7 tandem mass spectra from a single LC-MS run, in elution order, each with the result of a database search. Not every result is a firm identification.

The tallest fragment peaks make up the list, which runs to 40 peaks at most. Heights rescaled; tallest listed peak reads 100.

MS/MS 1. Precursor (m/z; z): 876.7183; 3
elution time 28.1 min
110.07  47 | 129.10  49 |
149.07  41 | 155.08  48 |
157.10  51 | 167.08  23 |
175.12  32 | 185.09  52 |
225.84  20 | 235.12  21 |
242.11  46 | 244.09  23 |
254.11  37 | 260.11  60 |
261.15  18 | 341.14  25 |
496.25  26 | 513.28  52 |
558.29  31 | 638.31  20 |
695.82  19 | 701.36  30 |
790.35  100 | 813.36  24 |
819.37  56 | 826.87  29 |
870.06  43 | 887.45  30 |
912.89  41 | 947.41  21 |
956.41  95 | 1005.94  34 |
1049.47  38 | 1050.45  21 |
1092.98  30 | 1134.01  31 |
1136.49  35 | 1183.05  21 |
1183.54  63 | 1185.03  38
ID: ATSPSSSVSGDFDDGHH[Carbamidomethyl]SVSTPGPSR
Chance of being right: 40%
Also possible: ATSPSSSVSGDFDDGH[Carbamidomethyl]HSVSTPGPSR - 35%
The site of the modification is ambiguous.
Fragment ions, taking the likeliest candidate: Imm-H = 110.07, b2-H2O = 155.08, int SP-CO = 157.10, y1 = 175.12, int SP = 185.09, b3-H2O = 242.11, y5-NH3 = 496.25, y5 = 513.28, y12++ = 638.31, y13++ = 695.82, y7 = 701.36, y23+++ = 790.35, y24+++ = 819.37, y15++ = 826.87, y9 = 887.45, y17++ = 912.89, y18-H2O++ = 947.41, y18++ = 956.41, y19++ = 1005.94, y20++ = 1049.47, y21++ = 1092.98, y22++ = 1136.49, y23++ = 1185.03

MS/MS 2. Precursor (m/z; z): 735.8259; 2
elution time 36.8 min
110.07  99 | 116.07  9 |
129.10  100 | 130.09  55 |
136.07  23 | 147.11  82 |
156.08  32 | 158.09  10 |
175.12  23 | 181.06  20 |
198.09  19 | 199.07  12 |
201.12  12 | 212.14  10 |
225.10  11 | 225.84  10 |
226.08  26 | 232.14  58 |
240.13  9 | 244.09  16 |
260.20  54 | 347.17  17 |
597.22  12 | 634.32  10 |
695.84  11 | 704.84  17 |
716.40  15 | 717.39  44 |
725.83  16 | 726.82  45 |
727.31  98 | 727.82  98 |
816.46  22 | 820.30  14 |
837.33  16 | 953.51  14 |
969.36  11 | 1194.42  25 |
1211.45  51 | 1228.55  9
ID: QNSEQIDMQDIK with a sodium ion in place of a proton (+21.982 Da) (unlocalised)
Chance of being right: 40%
Fragment ions: y1-H2O = 129.10, y1-NH3 = 130.09, y1 = 147.11, b2-H2O = 225.10, b2-NH3 = 226.08, int QD = 244.09, y2 = 260.20, y5 = 634.32, prec-H2O++ = 726.82, prec-NH3++ = 727.31, prec-NH3++ isotope = 727.82, b7-NH3 = 820.30, b7 = 837.33, b10-NH3 = 1194.42, b10 = 1211.45, y10 = 1228.55

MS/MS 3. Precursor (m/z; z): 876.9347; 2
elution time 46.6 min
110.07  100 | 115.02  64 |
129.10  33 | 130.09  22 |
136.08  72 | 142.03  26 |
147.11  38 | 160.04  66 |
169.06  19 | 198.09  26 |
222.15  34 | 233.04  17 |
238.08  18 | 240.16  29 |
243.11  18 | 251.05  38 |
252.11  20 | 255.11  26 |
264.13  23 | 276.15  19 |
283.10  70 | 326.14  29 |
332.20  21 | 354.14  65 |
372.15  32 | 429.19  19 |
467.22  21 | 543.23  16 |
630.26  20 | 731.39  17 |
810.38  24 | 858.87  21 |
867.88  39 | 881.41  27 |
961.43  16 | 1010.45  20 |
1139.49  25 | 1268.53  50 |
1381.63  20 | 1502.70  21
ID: AYH[Carbamidomethyl]NSPAYLAYINAK
Chance of being right: 30%
Also possible: [Carbamidomethyl]-AYHNSPAYLAYINAK - 20%
The site of the modification is ambiguous.
Fragment ions, taking the likeliest candidate: Imm-H = 110.07, y1-H2O = 129.10, y1-NH3 = 130.09, Imm-Y = 136.08, y1 = 147.11, y3 = 332.20, b3 = 429.19, b4 = 543.23, b5 = 630.26, b8 = 961.43

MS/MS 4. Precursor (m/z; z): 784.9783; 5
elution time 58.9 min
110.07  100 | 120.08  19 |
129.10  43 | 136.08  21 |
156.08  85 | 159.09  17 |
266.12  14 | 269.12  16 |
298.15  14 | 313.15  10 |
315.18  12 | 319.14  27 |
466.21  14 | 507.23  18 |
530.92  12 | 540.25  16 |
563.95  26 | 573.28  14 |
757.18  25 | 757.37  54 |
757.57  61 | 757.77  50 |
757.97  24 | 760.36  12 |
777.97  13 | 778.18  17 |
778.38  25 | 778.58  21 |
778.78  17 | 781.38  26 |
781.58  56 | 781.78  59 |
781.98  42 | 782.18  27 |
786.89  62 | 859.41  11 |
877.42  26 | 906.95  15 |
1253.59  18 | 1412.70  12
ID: unknown

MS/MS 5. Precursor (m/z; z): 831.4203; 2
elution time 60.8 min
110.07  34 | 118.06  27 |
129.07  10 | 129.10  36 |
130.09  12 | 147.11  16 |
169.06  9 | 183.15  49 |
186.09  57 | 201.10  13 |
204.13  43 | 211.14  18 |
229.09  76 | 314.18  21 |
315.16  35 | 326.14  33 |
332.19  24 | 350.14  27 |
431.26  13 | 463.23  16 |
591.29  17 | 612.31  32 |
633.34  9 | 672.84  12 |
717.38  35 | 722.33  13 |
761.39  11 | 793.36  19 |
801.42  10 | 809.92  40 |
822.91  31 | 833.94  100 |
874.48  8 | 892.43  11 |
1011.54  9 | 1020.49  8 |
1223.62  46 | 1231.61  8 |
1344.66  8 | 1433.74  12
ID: [Carbamyl]-GQPLPDHLQMAVQGK
Chance of being right: 85%
Fragment ions: Imm-H = 110.07, y1-H2O = 129.10, y1-NH3 = 130.09, y1 = 147.11, int PL-CO = 183.15, int QG = 186.09, a2 = 201.10, y2 = 204.13, int PL = 211.14, b2 = 229.09, y3-H2O = 314.18, y3-NH3 = 315.16, b3 = 326.14, y3 = 332.19, int PDH = 350.14, y4 = 431.26, int LPDH = 463.23, int PDHLQ = 591.29, y11++ = 612.31, y6 = 633.34, y13++ = 717.38, int PDHLQM = 722.33, y7 = 761.39, prec-NH3++ = 822.91, y8 = 874.48, y9 = 1011.54, y11 = 1223.62, y13 = 1433.74

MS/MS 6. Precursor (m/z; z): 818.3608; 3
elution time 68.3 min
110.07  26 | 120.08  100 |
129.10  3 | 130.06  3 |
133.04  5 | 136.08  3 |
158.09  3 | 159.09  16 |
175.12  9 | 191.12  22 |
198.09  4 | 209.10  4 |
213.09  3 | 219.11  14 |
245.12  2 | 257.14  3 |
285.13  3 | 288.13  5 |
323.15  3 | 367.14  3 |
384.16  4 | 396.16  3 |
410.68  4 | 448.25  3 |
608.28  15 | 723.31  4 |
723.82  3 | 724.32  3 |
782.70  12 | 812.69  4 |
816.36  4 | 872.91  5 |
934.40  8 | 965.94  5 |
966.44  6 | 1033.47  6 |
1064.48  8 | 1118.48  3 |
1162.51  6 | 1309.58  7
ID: FAC[Carbamidomethyl]QW[Oxidation]LNAHFEVNPDC[Carbamidomethyl]SVSR
Chance of being right: 50%
Fragment ions: Imm-H = 110.07, Imm-F = 120.08, Imm-C(cam) = 133.04, y1-NH3 = 158.09, Imm-W = 159.09, y1 = 175.12, a2 = 191.12, int AH = 209.10, int PD = 213.09, b2 = 219.11, y2-NH3 = 245.12, int HF-CO = 257.14, int HF = 285.13, int NAH = 323.15, y7++ = 410.68, y4 = 448.25, y5 = 608.28, y6 = 723.31, y12++ = 723.82, y12++ isotope = 724.32, prec-NH3+++ = 812.69, y14++ = 816.36, y15++ = 872.91, y8 = 934.40, y9 = 1033.47, y10 = 1162.51, y11 = 1309.58

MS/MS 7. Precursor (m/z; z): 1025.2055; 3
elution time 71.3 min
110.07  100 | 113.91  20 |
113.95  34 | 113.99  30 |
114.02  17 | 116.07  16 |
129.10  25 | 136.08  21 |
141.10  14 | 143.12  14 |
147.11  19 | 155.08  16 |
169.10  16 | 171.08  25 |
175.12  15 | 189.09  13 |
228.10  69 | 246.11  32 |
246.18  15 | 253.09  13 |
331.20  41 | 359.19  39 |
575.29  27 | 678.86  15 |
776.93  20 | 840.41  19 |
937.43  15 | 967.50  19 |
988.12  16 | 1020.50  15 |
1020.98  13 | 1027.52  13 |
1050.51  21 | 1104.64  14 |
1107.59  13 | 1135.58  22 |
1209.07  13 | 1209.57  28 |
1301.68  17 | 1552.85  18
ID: STGLILD[Dehydrated]SGATHTTAIPVHDGYVLQQGIVK
Chance of being right: 10%
Also possible: STGLILDSGAT[Dehydrated]HTTAIPVHDGYVLQQGIVK - 5%; STGLILDSGATHT[Dehydrated]TAIPVHDGYVLQQGIVK - 5%; STGLILDSGATHTT[Dehydrated]AIPVHDGYVLQQGIVK - 5%
The site of the modification is ambiguous.
Fragment ions, taking the likeliest candidate: Imm-H = 110.07, y1-H2O = 129.10, Imm-Y = 136.08, y1 = 147.11, b2-H2O = 171.08, b2 = 189.09, b3-H2O = 228.10, b3 = 246.11, y2 = 246.18, int HD = 253.09, a4 = 331.20, b4 = 359.19, y12++ = 678.86, y14++ = 776.93, y10 = 1104.64, y25++ = 1301.68, y14 = 1552.85

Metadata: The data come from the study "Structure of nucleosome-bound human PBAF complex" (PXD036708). The analysed material came from Homo sapiens. Conditions of this sample: strain: Expi293F; material: purified recombinant PBAF complex bound to acetylated nucleosome; treatment: DSS cross-linking with ADP-BeF3. Protein cleavage by trypsin. Fragment spectra were generated by HCD and measured on Q Exactive.